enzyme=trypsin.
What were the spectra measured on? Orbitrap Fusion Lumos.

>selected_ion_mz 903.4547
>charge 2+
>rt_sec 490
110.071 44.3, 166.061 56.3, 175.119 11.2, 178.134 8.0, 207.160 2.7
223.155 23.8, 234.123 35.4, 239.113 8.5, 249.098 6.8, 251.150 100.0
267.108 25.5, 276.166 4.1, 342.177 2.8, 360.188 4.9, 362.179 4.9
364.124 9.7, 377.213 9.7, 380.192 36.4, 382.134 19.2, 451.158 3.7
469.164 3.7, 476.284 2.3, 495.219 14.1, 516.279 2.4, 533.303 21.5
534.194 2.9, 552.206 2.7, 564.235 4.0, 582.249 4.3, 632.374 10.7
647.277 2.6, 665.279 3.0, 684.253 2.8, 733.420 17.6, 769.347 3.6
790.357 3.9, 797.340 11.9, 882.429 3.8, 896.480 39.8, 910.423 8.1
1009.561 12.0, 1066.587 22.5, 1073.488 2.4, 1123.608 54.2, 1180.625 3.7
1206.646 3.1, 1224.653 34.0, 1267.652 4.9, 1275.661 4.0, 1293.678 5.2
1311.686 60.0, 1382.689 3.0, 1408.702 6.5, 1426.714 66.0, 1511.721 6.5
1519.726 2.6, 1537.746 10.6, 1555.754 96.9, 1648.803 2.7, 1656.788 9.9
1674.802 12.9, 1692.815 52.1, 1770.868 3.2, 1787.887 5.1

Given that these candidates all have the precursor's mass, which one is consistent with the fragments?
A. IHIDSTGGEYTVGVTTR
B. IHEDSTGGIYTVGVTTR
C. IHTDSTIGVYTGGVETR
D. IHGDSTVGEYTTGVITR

Option B. Count the b and y ions that match: 13 for A, 23 for B, 6 for C and 5 for D.

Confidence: firm, 99%
Assignments: {"y(1)": 175.119, "y(2)": 276.166, "y(3)": 377.213, "y(4)": 476.284, "y(5)": 533.303, "y(6)": 632.374, "y(7)": 733.420, "y(8)": 896.480, "y(9)": 1009.561, "y(10)": 1066.587, "y(11)": 1123.608, "y(12)": 1224.653, "y(13)": 1311.686, "y(14)": 1426.714, "y(15)": 1555.754, "y(16)": 1692.815, "b(2)": 251.150, "b(3)": 380.192, "b(4)": 495.219, "b(5)": 582.249, "b(8)": 797.340, "b(9)": 910.423, "b(10)": 1073.488, "y(3)-NH3": 360.188, "y(5)-NH3": 516.279, "y(12)-H2O": 1206.646, "y(13)-H2O": 1293.678, "y(14)-H2O": 1408.702, "y(15)-H2O": 1537.746, "y(16)-H2O": 1674.802, "b(3)-H2O": 362.179, "b(5)-H2O": 564.235, "a(2)": 223.155, "a(8)": 769.347, "a(9)": 882.429, "internal HE-CO": 239.113, "internal HE-H2O": 249.098, "internal HE": 267.108, "internal HED-H2O": 364.124, "internal HED": 382.134, "internal HEDS": 469.164, "imm. H": 110.071}